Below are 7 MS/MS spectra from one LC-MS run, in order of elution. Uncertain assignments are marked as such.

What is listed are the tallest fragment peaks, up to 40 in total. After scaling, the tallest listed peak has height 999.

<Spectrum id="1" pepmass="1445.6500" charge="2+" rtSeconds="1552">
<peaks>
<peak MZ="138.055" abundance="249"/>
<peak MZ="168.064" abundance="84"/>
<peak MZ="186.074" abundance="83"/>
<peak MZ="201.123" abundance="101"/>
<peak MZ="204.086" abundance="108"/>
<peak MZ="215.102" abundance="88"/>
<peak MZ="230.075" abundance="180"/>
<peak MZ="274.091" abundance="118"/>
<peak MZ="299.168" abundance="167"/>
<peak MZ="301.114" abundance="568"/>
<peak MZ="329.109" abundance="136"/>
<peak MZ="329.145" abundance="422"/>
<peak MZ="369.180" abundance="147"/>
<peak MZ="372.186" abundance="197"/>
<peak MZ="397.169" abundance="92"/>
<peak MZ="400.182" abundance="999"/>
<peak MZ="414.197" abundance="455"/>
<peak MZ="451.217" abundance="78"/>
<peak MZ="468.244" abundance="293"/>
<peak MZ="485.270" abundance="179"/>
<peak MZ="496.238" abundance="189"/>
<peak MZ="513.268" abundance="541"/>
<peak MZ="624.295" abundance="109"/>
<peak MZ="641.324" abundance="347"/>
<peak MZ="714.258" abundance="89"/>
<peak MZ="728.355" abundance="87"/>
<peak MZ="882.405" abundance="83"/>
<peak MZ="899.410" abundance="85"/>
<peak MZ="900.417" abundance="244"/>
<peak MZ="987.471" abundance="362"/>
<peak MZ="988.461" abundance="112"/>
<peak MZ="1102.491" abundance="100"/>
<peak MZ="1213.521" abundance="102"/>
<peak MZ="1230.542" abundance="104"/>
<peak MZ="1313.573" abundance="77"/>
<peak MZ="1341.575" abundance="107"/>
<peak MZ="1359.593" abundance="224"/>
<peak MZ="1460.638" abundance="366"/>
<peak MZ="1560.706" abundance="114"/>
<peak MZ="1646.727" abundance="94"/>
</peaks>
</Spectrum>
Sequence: VDNALQSGNSQESVTEQDSKDSTYSLS isolated at M+1 - 0.90
Peak assignments:
y8	900.417
y9	987.471
y10	1102.491
y11	1230.542
y12	1359.593
y13	1460.638
y15	1646.727
b2	215.102
b3	329.145
b4	400.182
b5	513.268
b6	641.324
b7	728.355
b9	899.410
y2-H2O	201.123
y4-H2O	451.217
y11-NH3	1213.521
y12-H2O	1341.575
b5-NH3	496.238
b6-NH3	624.295
b9-NH3	882.405
b13-NH3	1313.573
a4	372.186
a5	485.270
int. DN	230.075
int. NAL	299.168
int. DNA	301.114
int. DNAL	414.197

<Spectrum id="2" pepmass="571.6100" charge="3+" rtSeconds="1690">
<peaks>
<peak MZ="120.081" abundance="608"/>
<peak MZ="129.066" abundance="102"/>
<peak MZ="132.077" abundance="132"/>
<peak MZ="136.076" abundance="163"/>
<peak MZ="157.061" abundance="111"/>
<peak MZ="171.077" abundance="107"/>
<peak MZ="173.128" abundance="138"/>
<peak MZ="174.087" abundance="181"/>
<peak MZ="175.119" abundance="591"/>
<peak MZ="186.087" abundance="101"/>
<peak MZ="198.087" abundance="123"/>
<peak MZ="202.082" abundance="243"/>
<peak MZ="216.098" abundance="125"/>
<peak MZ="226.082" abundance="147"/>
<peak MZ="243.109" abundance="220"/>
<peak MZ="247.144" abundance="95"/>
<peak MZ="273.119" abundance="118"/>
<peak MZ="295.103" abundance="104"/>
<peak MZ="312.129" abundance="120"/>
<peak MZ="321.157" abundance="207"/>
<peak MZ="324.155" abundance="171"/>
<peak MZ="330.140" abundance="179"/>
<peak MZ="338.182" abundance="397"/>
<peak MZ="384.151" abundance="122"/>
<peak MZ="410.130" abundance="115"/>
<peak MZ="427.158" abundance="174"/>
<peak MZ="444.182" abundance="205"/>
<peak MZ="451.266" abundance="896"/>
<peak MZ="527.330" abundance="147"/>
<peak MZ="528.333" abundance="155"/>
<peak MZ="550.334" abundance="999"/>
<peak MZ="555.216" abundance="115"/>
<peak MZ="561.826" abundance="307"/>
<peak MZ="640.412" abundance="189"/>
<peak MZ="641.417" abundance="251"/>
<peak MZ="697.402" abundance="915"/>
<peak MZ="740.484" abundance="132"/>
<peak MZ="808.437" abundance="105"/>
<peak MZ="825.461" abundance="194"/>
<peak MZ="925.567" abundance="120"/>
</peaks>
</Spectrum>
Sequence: NSQNQSNNQFVLYR isolated at M+1 - 0.90
Peak assignments:
y1	175.119
y2	338.182
y3	451.266
y4	550.334
y5	697.402
y6	825.461
b2	202.082
b3	330.140
b4	444.182
y2-NH3	321.157
y6-NH3	808.437
b3-H2O	312.129
b4-NH3	427.158
b5-NH3	555.216
a2	174.087
int. SQ-H2O	198.087
int. SQ	216.098
int. QN	243.109
int. FV	247.144
immonium F	120.081
immonium Y	136.076

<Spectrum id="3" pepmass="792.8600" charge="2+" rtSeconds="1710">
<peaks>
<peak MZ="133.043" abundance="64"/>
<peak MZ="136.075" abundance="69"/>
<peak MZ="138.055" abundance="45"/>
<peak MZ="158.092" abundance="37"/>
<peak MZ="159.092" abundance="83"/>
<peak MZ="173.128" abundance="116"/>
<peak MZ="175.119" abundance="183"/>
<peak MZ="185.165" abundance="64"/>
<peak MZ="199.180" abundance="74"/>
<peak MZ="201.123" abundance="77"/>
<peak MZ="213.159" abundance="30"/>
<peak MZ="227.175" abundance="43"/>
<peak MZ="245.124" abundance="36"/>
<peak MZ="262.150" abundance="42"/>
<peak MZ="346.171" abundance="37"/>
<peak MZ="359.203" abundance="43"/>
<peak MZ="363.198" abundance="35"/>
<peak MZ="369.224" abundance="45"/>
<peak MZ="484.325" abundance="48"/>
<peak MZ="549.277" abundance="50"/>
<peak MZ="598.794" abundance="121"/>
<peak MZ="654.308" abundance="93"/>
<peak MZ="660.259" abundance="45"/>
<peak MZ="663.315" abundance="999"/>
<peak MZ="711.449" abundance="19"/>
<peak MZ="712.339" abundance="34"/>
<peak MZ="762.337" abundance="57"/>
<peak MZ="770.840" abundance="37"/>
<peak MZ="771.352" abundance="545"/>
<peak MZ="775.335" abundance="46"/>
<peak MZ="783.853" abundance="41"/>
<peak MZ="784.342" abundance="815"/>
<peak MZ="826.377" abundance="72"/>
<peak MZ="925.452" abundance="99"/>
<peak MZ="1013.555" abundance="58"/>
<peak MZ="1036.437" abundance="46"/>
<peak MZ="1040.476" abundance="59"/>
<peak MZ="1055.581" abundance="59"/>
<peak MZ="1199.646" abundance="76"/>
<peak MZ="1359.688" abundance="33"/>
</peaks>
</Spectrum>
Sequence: [Carbamyl]-TDERDVNYWTSR - 0.99
Peak assignments:
y1	175.119
y2	262.150
y3	363.198
y4	549.277
y5	712.339
y6	826.377
y7	925.452
y8	1040.476
y9++	598.794
y10++	663.315
b5	660.259
b8	1036.437
y1-NH3	158.092
y2-NH3	245.124
y3-NH3	346.171
y10-H2O++	654.308
p-H2O++	783.853
p-NH3++	784.342
immonium Y	136.075
immonium W	159.092

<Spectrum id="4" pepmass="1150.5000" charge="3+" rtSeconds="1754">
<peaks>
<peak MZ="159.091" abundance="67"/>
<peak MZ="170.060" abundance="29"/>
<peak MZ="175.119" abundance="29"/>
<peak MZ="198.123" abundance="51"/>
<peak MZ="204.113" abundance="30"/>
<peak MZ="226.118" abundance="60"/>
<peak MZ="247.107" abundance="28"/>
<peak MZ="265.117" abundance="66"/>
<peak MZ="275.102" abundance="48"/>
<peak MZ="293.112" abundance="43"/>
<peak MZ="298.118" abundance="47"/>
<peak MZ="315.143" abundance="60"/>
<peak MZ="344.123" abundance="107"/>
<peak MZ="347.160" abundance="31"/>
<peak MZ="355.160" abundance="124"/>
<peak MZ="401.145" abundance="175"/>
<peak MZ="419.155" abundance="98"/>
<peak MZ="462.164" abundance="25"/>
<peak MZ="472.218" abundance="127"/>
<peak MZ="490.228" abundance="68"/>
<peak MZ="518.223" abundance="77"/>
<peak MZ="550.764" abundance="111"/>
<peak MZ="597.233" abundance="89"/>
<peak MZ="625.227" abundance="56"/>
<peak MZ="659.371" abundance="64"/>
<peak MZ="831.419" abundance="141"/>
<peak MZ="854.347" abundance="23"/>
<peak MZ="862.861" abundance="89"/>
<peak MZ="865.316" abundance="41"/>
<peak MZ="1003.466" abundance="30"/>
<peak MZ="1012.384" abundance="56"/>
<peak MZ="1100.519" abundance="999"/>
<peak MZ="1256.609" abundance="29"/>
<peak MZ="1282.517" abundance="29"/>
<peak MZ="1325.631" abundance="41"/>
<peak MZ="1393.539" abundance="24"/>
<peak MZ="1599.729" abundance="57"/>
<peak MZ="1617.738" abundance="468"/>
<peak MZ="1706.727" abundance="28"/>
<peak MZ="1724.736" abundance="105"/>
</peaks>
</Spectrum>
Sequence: [Carbamyl]-QGNGNKFYSEKEC[Carbamidomethyl]REYC[Carbamidomethyl]GVPGDGDEELLR - 0.60; another sequence or form - 0.40
Peak assignments:
y1	175.119
y5	659.371
y7	831.419
y9	1003.466
y10	1100.519
y10++	550.764
y12	1256.609
b14-NH3	1724.736
a3	315.143
int. EY-CO	265.117
int. EY-H2O	275.102
int. EY	293.112

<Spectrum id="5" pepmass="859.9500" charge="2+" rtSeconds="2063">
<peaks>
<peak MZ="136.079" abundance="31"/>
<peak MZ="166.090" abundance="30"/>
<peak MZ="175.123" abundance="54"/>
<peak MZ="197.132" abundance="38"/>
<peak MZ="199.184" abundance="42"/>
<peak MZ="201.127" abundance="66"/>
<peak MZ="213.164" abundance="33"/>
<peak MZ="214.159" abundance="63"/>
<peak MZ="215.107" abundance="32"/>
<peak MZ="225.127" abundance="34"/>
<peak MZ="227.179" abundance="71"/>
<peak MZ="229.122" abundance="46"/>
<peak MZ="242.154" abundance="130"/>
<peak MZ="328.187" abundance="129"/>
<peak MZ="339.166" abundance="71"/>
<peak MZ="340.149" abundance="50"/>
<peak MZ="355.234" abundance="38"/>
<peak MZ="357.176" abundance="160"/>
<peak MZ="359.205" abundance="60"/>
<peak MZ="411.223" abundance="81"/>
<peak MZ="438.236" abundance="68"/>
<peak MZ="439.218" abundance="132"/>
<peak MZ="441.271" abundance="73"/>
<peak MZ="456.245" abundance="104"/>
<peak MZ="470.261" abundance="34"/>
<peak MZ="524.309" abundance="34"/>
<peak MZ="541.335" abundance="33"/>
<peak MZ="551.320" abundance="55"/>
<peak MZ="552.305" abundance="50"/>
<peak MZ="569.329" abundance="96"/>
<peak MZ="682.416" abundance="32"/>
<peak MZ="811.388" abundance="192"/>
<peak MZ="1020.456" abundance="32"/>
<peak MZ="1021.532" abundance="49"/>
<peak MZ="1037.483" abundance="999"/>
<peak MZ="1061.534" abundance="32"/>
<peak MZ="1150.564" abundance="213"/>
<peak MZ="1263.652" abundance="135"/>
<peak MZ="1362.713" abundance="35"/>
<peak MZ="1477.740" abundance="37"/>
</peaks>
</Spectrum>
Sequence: QLDVLLPEPNC[Carbamidomethyl]PAPR - 0.90
Peak assignments:
y7	811.388
y9	1037.483
y10	1150.564
y11	1263.652
y12	1362.713
y13	1477.740
b3	357.176
b4	456.245
b5	569.329
b6	682.416
y9-NH3	1020.456
b3-H2O	339.166
b3-NH3	340.149
b4-H2O	438.236
b4-NH3	439.218
b5-H2O	551.320
b5-NH3	552.305
a5	541.335
int. LDV	328.187
int. LDVL	441.271

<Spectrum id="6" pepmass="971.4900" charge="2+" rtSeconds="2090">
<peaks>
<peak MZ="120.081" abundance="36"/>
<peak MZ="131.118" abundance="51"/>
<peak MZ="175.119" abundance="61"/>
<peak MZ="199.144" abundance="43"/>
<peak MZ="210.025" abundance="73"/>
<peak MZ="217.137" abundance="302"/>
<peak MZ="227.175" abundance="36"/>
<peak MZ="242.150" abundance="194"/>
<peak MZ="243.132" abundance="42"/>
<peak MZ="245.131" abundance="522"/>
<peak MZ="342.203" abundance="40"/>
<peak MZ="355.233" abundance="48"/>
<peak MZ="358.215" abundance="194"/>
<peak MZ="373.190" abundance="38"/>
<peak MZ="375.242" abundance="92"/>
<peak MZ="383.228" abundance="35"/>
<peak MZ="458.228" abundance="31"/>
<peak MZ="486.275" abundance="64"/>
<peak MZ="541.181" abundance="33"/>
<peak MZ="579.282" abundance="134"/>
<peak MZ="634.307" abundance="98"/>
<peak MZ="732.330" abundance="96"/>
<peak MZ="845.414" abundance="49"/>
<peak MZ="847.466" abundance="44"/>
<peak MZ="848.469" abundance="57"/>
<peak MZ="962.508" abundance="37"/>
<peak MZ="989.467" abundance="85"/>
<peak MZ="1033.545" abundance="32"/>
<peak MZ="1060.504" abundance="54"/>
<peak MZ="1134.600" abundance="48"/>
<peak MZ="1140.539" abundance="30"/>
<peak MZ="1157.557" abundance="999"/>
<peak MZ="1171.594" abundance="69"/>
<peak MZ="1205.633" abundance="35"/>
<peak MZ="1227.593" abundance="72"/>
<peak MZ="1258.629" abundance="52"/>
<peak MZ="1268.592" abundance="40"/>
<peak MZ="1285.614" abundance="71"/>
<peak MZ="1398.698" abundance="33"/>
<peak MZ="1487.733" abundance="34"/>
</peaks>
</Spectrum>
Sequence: [Acetyl]-RTMLLQPAGSLGSYSYR - 0.90
Peak assignments:
y1	175.119
y6	732.330
y7	845.414
y9	989.467
y10	1060.504
y11	1157.557
y11++	579.282
y12	1285.614
y13	1398.698
y11-NH3	1140.539
y12-NH3	1268.592
y12-H2O++	634.307
int. ML-CO	217.137
int. LL	227.175
int. LQ	242.150
int. ML	245.131
int. LLQ	355.233
int. MLL	358.215
int. MLLQ	486.275

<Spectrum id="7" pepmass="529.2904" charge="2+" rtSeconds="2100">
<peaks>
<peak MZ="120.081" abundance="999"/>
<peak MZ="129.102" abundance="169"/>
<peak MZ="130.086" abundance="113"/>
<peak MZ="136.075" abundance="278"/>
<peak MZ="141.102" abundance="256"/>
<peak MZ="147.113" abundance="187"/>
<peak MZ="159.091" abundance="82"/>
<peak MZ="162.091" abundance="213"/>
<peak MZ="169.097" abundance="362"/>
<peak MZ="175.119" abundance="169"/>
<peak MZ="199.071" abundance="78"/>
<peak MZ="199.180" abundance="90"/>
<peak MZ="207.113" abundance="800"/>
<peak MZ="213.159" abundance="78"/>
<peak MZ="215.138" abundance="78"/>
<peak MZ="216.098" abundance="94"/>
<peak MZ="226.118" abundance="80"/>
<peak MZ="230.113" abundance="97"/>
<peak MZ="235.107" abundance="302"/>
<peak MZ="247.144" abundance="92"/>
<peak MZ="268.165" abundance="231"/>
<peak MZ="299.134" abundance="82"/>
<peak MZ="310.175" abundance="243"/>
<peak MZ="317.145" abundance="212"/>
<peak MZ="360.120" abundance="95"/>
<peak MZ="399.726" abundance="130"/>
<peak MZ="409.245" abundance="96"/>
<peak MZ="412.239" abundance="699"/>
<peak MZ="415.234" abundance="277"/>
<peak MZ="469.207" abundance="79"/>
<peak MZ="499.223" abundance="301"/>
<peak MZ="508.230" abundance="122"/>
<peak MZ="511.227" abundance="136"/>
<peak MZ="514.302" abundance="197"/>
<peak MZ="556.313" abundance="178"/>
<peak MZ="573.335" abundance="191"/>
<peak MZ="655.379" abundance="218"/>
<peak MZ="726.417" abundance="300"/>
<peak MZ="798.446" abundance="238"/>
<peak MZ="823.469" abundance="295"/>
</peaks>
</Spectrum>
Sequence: FSPAVFVYK - 0.99
Peak assignments:
y1	147.113
y2	310.175
y3	409.245
y4	556.313
y5	655.379
y6	726.417
y7	823.469
y7++	412.239
b2	235.107
y1-H2O	129.102
y1-NH3	130.086
a2	207.113
int. PA-CO	141.102
int. PA	169.097
int. VF	247.144
int. PAV	268.165
int. PAVF	415.234
int. PAVFV	514.302
immonium F	120.081
immonium Y	136.075

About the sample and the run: organism=Homo sapiens. Sample details: material: urine; clinical group: healthy; extract: protein fraction (ultrafiltration retentate, digested); fraction: fraction 3-5; method: LC-MS/MS, Q Exactive. Tandem mass spectra were obtained by HCD.